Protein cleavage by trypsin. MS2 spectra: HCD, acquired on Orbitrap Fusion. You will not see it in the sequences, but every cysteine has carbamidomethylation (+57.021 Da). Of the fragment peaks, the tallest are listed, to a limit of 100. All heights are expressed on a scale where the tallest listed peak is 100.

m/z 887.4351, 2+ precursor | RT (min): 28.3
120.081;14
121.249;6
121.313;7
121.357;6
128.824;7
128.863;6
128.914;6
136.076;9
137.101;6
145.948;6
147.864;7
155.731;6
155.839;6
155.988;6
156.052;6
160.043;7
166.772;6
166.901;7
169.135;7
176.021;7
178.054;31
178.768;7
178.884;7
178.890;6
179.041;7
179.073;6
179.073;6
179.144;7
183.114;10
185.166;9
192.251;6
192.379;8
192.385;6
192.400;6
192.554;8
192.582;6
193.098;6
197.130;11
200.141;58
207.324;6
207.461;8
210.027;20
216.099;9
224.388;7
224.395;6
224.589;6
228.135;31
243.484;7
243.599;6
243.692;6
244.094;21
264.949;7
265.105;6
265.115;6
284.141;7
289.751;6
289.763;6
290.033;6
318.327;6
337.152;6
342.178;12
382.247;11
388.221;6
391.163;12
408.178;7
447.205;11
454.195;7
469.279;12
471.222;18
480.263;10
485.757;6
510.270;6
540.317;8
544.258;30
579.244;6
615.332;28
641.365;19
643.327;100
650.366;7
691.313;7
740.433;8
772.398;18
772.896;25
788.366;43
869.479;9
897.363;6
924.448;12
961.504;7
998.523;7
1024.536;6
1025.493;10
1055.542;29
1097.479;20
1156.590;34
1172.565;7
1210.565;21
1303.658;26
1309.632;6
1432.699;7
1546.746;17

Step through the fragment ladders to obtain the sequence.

The precursor has m/z 887.4351 and charge 2+, which gives a neutral mass of 1772.856 Da.

Here is the y series, read from the C-terminus and starting from water plus a proton (19.018):
y ion 382.247: +363.229 = an unassigned stretch
y ion 469.279: +87.032 = S
y ion 540.317: +71.038 = A
y ion 641.365: +101.048 = T
y ion 740.433: +99.068 = V
y ion 869.479: +129.046 = E
y ion 998.523: +129.044 = E
y ion 1055.542: +57.019 = G
y ion 1156.590: +101.048 = T
y ion 1303.658: +147.068 = F
y ion 1432.699: +129.041 = E
y ion 1546.746: +114.047 = N
From the last y ion up to MH+: 227.12 = a gap that could be L/I + N, or Q + V

Stepping through the b ions from the N-terminus, beginning from a proton (1.007):
b2 228.135: +227.128 = a gap that could be A + R, or L/I + N, or Q + V
b3 342.178: +114.043 = N
b4 471.222: +129.044 = E

So far the sequence reads [227.128 Da]NEFTGEEVTAS[363.229 Da], with masses in place of the unread parts.

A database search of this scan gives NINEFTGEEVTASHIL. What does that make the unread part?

227.128 = NI (calculated 227.127)
363.229 = HIL (calculated 363.227)
Calculated mass 1772.858 Da; observed 1772.856 Da.

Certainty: 0.99
Interpreted peaks: y3+ +HIL (382.247) | y4+ +S (469.279) | y5+ +A (540.317) | y6+ +T (641.365) | y7+ +V (740.433) | y8+ +E (869.479) | y9+ +E (998.523) | y10+ +G (1055.542) | y11+ +T (1156.590) | y12+ +F (1303.658) | y13+ +E (1432.699) | y14+ +N (1546.746) | b2+ +NI (228.135) | b3+ +N (342.178) | b4+ +E (471.222) | y12-H2O++ (643.327) | b4-NH3+ (454.195) | a2+ (200.141) | int. NEF (391.163) | immonium F (120.081)